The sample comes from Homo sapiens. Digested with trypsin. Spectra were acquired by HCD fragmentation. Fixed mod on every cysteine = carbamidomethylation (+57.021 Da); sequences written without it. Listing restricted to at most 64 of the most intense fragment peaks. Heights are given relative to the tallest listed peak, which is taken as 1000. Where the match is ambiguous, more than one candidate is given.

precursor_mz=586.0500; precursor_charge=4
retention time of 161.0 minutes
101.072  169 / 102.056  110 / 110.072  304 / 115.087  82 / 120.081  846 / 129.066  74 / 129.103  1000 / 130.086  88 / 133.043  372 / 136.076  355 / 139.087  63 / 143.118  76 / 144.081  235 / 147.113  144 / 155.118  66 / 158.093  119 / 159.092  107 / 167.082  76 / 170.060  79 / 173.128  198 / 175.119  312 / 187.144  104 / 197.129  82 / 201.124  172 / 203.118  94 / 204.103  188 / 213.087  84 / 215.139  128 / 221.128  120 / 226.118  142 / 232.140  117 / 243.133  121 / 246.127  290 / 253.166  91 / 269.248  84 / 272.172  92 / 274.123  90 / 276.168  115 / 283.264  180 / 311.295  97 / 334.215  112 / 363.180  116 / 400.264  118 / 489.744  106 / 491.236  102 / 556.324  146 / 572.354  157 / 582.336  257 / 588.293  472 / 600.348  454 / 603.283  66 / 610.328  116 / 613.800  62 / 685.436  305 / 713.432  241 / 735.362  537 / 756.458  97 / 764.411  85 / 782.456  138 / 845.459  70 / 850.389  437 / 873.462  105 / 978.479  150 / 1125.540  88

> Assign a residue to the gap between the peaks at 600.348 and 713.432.
Gap: 113.084 | Match: leucine or isoleucine (L/I) | Residue mass: 113.084

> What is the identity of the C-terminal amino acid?
Arginine (R)

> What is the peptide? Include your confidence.
LRTAGTICLETFKDFPQMGR (almost certain)

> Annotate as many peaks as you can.
120.08 imm. F | 735.36 y(6) | 588.29 y(5) | 600.35 b(6) | 850.39 y(7) | 133.04 imm. C(cam) | 175.12 y(1) | 685.44 a(7) | 246.13 y(4)(2+) | 582.34 b(6)-18 | 713.43 b(7) | 101.07 imm. Q | 572.35 a(6) | 978.48 y(8) | 226.12 internal PQ | 215.14 internal TI | 243.13 internal LE | 158.09 y(1)-17 | 232.14 y(2) | 363.18 y(3) | 276.17 internal FK | 102.06 imm. E | 489.74 y(8)(2+) | 873.46 b(8) | 187.14 internal TI-28 | 491.24 y(4) | 253.17 b(2)-17 | 274.12 internal IC | 1125.54 y(9) | 197.13 internal TI-18 | 129.07 internal AG | 613.80 y(10)(2+)

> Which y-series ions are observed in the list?
y1, y2, y3, y4, y5, y6, y7, y8, y9 and y10.

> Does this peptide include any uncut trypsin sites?
Total missed: 2 (after R2 and K13).

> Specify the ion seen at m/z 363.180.
The peak at m/z 363.180 comes from y(3), that is, the last 3 residues (MGR), charge 1+.

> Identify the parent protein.
Eukaryotic peptide chain release factor GTP-binding subunit ERF3B (GSPT2, Q8IYD1), residues 586 to 605 (shared; other genes: 1).